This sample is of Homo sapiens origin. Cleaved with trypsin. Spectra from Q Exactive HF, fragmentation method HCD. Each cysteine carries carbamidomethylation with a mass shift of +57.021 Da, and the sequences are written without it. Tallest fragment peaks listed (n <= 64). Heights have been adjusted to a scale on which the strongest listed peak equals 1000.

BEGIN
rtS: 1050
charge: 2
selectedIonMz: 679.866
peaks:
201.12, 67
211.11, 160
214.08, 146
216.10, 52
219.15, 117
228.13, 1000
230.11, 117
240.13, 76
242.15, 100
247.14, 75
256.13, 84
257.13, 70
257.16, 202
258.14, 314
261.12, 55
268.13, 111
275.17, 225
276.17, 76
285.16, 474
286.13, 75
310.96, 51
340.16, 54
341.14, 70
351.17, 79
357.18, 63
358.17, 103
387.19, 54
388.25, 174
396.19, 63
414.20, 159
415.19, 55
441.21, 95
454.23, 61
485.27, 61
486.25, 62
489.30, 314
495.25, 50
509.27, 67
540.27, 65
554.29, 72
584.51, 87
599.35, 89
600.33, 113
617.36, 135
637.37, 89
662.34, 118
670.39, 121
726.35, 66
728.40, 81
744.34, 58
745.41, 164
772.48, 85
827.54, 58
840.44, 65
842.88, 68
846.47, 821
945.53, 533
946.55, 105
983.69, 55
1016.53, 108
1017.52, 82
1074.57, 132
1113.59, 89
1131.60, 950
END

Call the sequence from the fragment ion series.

Neutral precursor mass: 1357.717 Da, from m/z 679.866 at charge 2+.

y-ion series, C-terminus onward, starting at 19.018 (water plus a proton):
y2 275.17: +256.15 = a mass that would fit K + Q
y3 388.25: +113.08 = L/I
y4 489.30: +101.05 = T
y5 617.36: +128.06 = Q
y6 745.41: +128.05 = Q
y7 846.47: +101.06 = T
y8 945.53: +99.06 = V
y9 1074.57: +129.04 = E
y10 1131.60: +57.03 = G
Last y ion to MH+: 227.12 = a mass that would fit A + R, or L/I + N, or Q + V

The b series goes from the N-terminus, and its starting value is a proton (1.007):
b2 228.13: +227.12 = a mass that would fit A + R, or L/I + N, or Q + V
b3 285.16: +57.03 = G
b4 414.20: +129.04 = E

Combined: [gap 227.12]GEVTQQTL[gap 256.15]. These steps give only the mass of each gap. L is written for L/I.

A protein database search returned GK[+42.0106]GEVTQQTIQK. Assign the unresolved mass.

GK[+42.0106] accounts for the 227.12 gap (calc. 227.127).
QK accounts for the 256.15 gap (calc. 256.154).
Total: 1357.720 Da calculated, 1357.717 Da from the precursor.

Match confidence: 0.99
Peak annotations: 201.12 -> int. VT; 211.11 -> b2-NH3; 228.13 -> b2; 230.11 -> int. TQ; 242.15 -> int. IQ; 257.16 -> a3; 258.14 -> y2-NH3; 268.13 -> b3-NH3; 275.17 -> y2; 285.16 -> b3; 340.16 -> int. TQQ-H2O; 357.18 -> int. K[+42.0106]GE; 358.17 -> int. TQQ; 388.25 -> y3; 396.19 -> b4-H2O; 414.20 -> b4; 486.25 -> b9²⁺; 489.30 -> y4; 495.25 -> b5-H2O; 599.35 -> y5-H2O; 600.33 -> y5-NH3; 617.36 -> y5; 728.40 -> y6-NH3; 745.41 -> y6; 846.47 -> y7; 945.53 -> y8; 1074.57 -> y9; 1113.59 -> y10-H2O; 1131.60 -> y10